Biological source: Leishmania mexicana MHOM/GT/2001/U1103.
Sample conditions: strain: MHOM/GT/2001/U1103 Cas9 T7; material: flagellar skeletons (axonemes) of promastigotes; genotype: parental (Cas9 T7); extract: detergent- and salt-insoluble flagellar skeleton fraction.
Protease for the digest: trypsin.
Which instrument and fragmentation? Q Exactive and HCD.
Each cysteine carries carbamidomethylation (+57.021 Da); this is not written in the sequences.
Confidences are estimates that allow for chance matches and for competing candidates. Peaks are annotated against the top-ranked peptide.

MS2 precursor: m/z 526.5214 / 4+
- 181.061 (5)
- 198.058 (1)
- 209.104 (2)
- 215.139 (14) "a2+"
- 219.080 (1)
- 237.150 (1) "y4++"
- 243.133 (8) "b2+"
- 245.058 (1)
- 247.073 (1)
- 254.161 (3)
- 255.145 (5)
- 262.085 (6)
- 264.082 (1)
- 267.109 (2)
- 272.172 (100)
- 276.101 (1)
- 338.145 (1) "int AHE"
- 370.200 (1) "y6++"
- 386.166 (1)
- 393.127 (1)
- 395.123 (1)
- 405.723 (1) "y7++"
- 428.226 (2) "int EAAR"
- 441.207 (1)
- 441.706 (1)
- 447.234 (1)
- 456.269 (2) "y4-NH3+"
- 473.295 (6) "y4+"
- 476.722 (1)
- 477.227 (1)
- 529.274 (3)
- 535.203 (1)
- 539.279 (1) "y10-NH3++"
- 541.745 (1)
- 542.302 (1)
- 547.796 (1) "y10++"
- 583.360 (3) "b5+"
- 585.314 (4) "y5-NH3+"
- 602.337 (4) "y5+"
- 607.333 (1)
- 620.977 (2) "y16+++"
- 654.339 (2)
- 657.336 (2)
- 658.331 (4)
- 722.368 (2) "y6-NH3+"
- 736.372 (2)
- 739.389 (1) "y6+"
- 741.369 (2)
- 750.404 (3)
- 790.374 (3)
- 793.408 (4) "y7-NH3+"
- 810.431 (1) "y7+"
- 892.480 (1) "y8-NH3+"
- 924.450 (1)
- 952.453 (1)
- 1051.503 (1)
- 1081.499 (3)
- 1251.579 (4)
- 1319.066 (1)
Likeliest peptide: LEALRHECNAVAHEAARR (probable)
PTMs: only the fixed ones; Formula: C86H143N33O27S; Calculated mass: 2102.0552 Da; Protein: Uncharacterized protein (LMXM_27_1220, E9AZ25); Species: Leishmania mexicana; Neutral mass: 2102.056 Da